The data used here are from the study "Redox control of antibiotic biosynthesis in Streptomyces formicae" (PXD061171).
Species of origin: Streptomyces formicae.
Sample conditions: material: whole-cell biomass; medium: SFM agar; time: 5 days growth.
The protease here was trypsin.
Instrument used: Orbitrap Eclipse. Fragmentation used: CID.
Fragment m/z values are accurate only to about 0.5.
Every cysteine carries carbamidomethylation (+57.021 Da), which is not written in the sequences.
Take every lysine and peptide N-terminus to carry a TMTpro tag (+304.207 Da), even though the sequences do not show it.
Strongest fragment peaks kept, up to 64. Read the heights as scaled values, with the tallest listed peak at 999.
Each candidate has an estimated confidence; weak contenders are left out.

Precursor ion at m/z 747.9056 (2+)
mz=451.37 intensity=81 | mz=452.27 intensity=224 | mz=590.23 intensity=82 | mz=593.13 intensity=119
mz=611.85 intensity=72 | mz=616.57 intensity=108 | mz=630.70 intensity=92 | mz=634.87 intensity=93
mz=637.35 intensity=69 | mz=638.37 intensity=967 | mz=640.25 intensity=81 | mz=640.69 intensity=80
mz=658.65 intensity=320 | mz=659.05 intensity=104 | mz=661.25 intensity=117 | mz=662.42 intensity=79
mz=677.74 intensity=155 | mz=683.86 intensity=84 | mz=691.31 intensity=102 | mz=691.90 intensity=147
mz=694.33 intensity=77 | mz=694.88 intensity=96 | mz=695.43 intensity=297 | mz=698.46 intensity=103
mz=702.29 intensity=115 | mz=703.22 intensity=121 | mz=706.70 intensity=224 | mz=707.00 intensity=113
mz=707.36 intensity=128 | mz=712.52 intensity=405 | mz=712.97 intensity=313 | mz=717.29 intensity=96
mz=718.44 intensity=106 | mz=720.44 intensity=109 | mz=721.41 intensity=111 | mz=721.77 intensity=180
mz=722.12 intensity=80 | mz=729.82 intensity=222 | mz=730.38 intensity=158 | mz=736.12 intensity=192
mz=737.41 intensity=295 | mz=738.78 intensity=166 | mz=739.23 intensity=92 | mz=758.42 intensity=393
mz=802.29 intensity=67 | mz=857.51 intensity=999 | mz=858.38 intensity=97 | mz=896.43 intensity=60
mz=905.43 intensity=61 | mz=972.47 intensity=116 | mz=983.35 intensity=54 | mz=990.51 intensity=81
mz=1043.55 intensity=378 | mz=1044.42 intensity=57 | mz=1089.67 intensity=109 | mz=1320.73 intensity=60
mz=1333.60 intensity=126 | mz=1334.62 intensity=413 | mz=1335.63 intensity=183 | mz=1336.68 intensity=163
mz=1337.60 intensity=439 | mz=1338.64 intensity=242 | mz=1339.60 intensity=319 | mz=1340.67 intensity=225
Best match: FADVPGVVACR, probability 0.99
Modifications: only the fixed ones
Chemical formula: C60[13C]7H108N16[15N]2O18S
Calculated mass: 1493.7985 Da
Bonds covered: 8 of 10
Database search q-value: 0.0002
Measured neutral mass: 1493.797 Da
Order not fixed by the main ion series: G6-V7, A9-C10
Matched peaks: {"b1+": 452.27, "b3+": 638.37, "y6+": 661.25, "b4+": 737.41, "precursor-H2O++": 738.78, "y7+": 758.42, "y8+": 857.51, "y8+ M+1": 858.38, "y9+": 972.47, "b7+": 990.51, "y10+": 1043.55, "y10+ M+1": 1044.42, "b8+": 1089.67, "b10+": 1320.73}